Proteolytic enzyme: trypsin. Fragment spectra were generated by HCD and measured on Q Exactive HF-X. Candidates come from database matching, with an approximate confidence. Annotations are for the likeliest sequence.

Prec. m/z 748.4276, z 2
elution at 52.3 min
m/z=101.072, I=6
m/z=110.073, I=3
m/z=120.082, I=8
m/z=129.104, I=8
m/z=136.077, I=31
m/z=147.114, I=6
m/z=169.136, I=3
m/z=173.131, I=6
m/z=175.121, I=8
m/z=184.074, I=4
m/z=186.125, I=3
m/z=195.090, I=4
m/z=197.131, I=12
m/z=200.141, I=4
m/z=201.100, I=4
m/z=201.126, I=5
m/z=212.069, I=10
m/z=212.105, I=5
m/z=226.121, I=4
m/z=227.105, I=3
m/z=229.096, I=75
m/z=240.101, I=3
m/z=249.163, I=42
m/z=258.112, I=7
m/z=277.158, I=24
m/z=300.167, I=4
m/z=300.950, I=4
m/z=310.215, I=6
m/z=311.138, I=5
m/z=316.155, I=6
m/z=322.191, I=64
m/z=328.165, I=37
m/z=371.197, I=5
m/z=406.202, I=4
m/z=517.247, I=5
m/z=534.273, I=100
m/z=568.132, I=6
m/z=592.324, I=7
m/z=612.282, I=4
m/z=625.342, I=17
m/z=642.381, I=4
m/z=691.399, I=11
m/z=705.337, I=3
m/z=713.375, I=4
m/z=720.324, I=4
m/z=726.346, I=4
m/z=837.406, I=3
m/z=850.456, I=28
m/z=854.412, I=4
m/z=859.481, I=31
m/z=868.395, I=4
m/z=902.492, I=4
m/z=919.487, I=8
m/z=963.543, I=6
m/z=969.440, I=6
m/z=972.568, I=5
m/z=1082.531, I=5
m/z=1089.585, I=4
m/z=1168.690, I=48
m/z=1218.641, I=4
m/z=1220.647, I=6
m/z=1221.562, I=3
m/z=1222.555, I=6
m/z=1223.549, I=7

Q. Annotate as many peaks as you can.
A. 147.11 = y1 +K, 592.32 = y5, 859.48 = y8 +PAV, 972.57 = y9 +I, 1168.69 = y11 +PV, 691.40 = y13++ +NV, 229.10 = b2 +NN, 328.17 = b3 +V, 129.10 = y1-H2O, 212.07 = b2-NH3, 311.14 = b3-NH3, 201.10 = a2, 300.17 = a3, 310.22 = internal PVI

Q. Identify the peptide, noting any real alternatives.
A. NNVPVIPAVNTMVK (99%)
Likely interfering peptide: YLEQLPQPFYAK (2+, m/z 748.90): 277.16 = b2, 406.20 = b3, 625.34 = y5, 850.46 = y7, 963.54 = y8, 1220.65 = y10